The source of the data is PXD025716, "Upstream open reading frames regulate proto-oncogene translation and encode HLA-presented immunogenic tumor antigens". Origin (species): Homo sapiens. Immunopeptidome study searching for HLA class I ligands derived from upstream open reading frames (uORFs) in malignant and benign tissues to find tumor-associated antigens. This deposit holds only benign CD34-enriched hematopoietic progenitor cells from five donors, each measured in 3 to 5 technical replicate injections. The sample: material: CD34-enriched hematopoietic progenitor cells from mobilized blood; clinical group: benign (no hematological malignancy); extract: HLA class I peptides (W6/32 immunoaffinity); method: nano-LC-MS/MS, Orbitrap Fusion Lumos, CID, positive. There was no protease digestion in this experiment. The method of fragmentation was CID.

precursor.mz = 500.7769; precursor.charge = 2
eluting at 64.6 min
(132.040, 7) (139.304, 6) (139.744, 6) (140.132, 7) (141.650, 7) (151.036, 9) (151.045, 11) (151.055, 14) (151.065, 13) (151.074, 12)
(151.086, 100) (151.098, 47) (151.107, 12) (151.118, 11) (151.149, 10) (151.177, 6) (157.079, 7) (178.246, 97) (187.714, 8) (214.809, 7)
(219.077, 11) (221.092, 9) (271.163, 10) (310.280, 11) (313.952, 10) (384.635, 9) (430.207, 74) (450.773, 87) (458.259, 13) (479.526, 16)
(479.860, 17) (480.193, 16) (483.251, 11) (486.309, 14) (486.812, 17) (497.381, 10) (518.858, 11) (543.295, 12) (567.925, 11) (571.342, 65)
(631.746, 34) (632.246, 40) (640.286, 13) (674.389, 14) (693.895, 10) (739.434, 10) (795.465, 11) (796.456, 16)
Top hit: KSELLPAGW - 98%
Modifications: none; Formula: C47H73N11O13; Calculated mass: 999.5389 Da; Precursor error: +0.3 ppm; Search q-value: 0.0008; Source protein: Proteasome inhibitor PI31 subunit (PSMF1, Q92530)
Matched peaks: 430.207 is y4, 543.295 is y5, 458.259 is b4, 571.342 is b5, 739.434 is b7, 796.456 is b8